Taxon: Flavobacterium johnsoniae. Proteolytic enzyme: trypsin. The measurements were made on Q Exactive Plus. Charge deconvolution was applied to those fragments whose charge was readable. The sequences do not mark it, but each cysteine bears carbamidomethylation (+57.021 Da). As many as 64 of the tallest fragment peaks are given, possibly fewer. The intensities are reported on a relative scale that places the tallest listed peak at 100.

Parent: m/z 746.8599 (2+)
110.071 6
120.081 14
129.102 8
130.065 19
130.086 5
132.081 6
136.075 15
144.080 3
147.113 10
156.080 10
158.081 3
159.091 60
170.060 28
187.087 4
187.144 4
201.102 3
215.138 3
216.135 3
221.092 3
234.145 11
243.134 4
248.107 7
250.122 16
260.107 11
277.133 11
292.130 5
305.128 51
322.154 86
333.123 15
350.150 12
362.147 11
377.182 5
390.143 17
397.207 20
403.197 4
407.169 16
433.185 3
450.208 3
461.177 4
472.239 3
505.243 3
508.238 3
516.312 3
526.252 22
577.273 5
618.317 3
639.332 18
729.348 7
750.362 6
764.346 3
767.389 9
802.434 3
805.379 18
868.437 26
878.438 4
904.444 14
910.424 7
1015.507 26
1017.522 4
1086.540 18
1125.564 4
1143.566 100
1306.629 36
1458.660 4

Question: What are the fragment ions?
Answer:
147.113 → y1 +K
234.145 → y2 +S
397.207 → y3 +Y
526.252 → y4 +E
639.332 → y5 +L
767.389 → y6 +Q
868.437 → y7 +T
1015.507 → y8 +F
1086.540 → y9 +A
1143.566 → y10 +G
1306.629 → y11 +Y
350.150 → b2 +WY
407.169 → b3 +G
129.102 → y1-H2O
130.086 → y1-NH3
216.135 → y2-H2O
508.238 → y4-H2O
750.362 → y6-NH3
1125.564 → y10-H2O
322.154 → a2
215.138 → internal LE-CO
221.092 → internal YG
243.134 → internal LE
292.130 → internal YGA
377.182 → internal FTQ
472.239 → internal TQLE
120.081 → imm. F
136.075 → imm. Y
159.091 → imm. W

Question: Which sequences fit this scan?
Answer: WYGAFTQLEYSK - almost certain, 99%

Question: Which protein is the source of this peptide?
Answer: TonB-dependent receptor (BKM63_04855, A0A1J7BY14), residues 581 to 592 (shared; other genes: 1).

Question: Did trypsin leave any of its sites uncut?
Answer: Missed cleavages: none.

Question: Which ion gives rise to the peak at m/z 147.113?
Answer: m/z 147.113 is y1: the last residue (K), charge 1+.